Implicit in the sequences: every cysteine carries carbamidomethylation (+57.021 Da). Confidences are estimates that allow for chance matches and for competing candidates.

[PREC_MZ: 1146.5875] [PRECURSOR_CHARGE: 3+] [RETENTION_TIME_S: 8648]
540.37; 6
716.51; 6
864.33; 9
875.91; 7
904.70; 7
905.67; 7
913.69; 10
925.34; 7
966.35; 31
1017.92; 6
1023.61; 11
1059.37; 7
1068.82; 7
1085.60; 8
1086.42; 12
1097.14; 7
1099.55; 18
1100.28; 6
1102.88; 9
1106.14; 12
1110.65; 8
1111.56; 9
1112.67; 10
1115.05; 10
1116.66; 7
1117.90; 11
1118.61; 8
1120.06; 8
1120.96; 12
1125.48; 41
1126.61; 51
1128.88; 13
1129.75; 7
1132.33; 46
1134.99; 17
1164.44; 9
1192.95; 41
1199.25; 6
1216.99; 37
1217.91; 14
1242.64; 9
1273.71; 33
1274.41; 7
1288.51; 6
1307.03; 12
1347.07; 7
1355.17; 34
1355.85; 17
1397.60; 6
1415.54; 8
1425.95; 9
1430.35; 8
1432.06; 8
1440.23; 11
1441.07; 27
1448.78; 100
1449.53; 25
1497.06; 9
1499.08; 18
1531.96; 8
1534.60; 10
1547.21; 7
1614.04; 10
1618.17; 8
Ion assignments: 716.51: y_8 | 1086.42: y_12 | 1415.54: y_15 +LSE | 1614.04: y_17 +PT | 875.91: y_18 2+ +H | 1100.28: y_22 2+ | 1164.44: y_23 2+ +Q | 1192.95: y_24 2+ +G | 1242.64: y_25 2+ +V | 1307.03: y_26 2+ +E | 1499.08: y_29 2+ +TPW | 1534.60: y_30 2+ +A | 1099.55: y_32 3+ +LD | 1111.56: b_10 | 1068.82: b_19 2+ | 1618.17: b_31 2+
Matches:
#1 (+43.01)-VLDATPWEVGQTIHPHPTLSEAIGEAALAADGK: outside chance

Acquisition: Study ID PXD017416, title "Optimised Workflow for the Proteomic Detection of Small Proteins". Species sampled: Bacillus subtilis subsp. subtilis str. 168. Experimental condition: strain: 168 trp+; material: cells; extract: Lys-C digest; method: LTQ Orbitrap Elite, CID. Fragmentation by CID. Fragment m/z values are accurate only to about 0.5.